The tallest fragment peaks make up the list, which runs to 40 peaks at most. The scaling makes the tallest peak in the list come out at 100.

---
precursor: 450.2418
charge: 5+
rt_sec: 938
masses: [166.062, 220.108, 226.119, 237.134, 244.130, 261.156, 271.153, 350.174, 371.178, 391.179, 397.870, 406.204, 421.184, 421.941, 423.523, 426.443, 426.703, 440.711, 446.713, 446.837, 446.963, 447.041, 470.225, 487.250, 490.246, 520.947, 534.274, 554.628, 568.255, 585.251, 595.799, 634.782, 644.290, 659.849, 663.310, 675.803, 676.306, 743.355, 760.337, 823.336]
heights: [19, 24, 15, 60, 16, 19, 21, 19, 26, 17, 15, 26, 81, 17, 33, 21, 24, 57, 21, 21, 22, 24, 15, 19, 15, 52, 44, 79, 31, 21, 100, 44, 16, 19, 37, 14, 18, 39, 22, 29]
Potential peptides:
1. KKDDVTGGKKPFRPEASGSSR - 90%
Modifications: none | Calculated monoisotopic mass: 2246.1767 Da | Precursor mass error: -1.8 ppm | Matched intensity: 31% | Taxon: Homo sapiens | Measured neutral mass: 2246.173 Da | Stretches of unproven order: K1-D4, G7-K9, P11-S17, G18-R21
Explained peaks:
y4: 406.204
y11++: 595.799
y12++: 659.849
y15+++: 520.947
y16+++: 554.628
b4: 487.250
b4++: 244.130
b4-NH3: 470.225
prec-NH3^5: 446.837
prec-NH3^5 isotope: 447.041

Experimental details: Sample: Homo sapiens. Sample details: strain: U2OS; treatment: untreated; time: 0 h; extract: His10-SUMO-2 conjugate purification (denaturing). The protease used was trypsin. Dissociation method: HCD.